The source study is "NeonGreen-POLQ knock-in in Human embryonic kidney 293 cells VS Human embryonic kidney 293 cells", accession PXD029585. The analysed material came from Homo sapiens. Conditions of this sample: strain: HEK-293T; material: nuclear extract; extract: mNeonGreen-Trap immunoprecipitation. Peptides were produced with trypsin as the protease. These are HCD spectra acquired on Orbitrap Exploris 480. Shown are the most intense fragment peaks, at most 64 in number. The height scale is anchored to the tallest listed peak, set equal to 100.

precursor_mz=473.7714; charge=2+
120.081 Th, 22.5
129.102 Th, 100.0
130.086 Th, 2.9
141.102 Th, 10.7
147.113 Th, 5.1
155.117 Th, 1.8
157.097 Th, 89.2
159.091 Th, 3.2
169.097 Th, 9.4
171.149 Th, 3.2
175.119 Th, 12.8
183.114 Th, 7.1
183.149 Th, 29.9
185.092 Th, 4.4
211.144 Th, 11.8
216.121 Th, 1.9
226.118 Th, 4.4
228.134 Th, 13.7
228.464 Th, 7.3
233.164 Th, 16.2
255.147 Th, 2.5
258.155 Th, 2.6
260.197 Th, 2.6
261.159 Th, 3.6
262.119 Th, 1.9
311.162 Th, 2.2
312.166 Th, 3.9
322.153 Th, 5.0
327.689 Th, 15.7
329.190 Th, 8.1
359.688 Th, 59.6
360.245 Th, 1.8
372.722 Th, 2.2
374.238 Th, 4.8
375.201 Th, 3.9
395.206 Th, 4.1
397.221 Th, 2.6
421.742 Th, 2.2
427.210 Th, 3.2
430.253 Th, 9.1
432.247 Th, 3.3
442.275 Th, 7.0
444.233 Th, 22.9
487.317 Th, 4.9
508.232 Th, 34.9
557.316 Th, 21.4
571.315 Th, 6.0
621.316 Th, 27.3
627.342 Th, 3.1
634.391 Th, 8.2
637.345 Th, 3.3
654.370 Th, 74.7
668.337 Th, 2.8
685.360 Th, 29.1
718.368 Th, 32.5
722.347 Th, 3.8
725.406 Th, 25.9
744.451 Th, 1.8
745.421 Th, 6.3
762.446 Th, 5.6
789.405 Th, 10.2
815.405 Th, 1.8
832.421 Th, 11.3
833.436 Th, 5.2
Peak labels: 120.081 is imm F; 129.102 is y1-H2O; 130.086 is y1-NH3; 147.113 is y1; 157.097 is a2; 185.092 is b2; 260.197 is y2; 374.238 is y3; 421.742 is y7-NH3^2+; 430.253 is y7^2+; 487.317 is y4; 634.391 is y5; 745.421 is y6-NH3; 762.446 is y6
Rank 1: SPQFINLK (prob. 99%)
PTMs: none
Formula: C44H71N11O12
Error: -0.1 ppm
Cleavages seen: 7 of 7
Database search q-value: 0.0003
Organism: Homo sapiens
Neutral mass: 945.528 Da
Stretches of unproven order: none